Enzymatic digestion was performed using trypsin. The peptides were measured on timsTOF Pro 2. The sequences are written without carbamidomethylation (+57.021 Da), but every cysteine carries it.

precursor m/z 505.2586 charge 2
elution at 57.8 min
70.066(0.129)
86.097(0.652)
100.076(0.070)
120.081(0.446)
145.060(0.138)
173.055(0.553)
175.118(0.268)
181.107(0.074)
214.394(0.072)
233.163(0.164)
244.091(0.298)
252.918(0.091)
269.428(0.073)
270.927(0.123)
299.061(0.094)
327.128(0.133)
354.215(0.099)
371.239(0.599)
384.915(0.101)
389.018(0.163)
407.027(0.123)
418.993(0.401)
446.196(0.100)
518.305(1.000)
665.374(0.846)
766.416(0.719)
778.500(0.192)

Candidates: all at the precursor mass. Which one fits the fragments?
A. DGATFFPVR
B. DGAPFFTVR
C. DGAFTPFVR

Option: A; peptide: DGATFFPVR.

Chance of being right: 99%
Interpreted peaks: 70.066 (Imm-P) | 120.081 (Imm-F) | 145.060 (a2) | 173.055 (b2) | 175.118 (y1) | 244.091 (b3) | 327.128 (b4-H2O) | 354.215 (y3-NH3) | 371.239 (y3) | 518.305 (y4) | 665.374 (y5) | 766.416 (y6)